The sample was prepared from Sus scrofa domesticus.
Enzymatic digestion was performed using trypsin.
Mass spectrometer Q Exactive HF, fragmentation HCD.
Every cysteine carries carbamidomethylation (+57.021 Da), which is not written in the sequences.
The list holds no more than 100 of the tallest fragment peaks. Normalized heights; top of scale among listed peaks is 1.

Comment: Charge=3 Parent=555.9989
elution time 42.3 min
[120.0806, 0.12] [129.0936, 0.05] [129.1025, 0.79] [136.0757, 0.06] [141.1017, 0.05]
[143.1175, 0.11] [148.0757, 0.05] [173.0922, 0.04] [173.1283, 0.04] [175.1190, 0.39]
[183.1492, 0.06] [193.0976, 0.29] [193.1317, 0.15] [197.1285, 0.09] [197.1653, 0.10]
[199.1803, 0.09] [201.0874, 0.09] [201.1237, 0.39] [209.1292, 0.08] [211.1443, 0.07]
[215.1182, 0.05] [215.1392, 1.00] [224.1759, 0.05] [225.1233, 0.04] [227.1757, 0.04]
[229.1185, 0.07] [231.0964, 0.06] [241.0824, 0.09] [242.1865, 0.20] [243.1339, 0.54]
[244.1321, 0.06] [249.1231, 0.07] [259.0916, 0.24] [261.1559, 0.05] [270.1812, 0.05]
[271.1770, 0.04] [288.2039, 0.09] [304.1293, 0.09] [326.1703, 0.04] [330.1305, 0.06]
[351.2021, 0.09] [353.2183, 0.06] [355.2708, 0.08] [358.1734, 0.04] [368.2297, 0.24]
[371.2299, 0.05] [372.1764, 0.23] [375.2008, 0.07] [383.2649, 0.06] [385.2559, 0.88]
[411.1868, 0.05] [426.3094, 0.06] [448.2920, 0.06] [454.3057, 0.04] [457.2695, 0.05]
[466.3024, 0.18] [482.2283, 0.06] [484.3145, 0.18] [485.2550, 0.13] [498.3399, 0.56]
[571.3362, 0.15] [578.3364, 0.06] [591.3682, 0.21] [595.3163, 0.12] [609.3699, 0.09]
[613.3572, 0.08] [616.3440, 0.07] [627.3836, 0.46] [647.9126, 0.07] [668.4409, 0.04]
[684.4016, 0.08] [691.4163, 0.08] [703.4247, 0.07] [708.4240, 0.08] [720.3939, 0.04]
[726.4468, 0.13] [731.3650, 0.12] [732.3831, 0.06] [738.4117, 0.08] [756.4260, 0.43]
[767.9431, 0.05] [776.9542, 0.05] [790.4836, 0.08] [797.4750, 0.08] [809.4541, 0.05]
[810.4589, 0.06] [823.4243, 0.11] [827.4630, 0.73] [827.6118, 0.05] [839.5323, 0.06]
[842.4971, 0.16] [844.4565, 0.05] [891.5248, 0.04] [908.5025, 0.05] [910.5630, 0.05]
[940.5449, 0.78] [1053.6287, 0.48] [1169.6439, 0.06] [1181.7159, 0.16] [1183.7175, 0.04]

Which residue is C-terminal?
R, arginine.

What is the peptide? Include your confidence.
  LEEIKLLAEELPLR	0.99

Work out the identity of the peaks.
[(173.0922, "internal-AE-CO"), (175.1190, "y1"), (183.1492, "internal-LP-CO"), (193.1317, "y3++"), (199.1803, "internal-LL-CO"), (201.0874, "internal-AE"), (211.1443, "internal-LP"), (215.1392, "a2"), (225.1233, "b2-H2O"), (227.1757, "internal-LL"), (231.0964, "internal-EE-CO"), (241.0824, "internal-EE-H2O"), (242.1865, "internal-IK"), (243.1339, "b2"), (259.0916, "internal-EE"), (271.1770, "y2-NH3"), (288.2039, "y2"), (330.1305, "internal-AEE"), (353.2183, "internal-EIK-H2O"), (355.2708, "internal-IKL"), (368.2297, "y3-NH3"), (371.2299, "internal-EIK"), (372.1764, "b3"), (385.2559, "y3"), (426.3094, "internal-KLLA"), (457.2695, "a4"), (484.3145, "internal-EIKL"), (485.2550, "b4"), (498.3399, "y4"), (591.3682, "y10++"), (609.3699, "y5-H2O"), (613.3572, "b5"), (627.3836, "y5"), (647.9126, "y11++"), (703.4247, "y12-H2O++"), (708.4240, "b6-H2O"), (726.4468, "b6"), (738.4117, "y6-H2O"), (756.4260, "y6"), (767.9431, "y13-H2O++"), (776.9542, "y13++"), (809.4541, "y7-H2O"), (827.4630, "y7"), (839.5323, "b7"), (910.5630, "b8"), (940.5449, "y8"), (1053.6287, "y9"), (1181.7159, "y10")]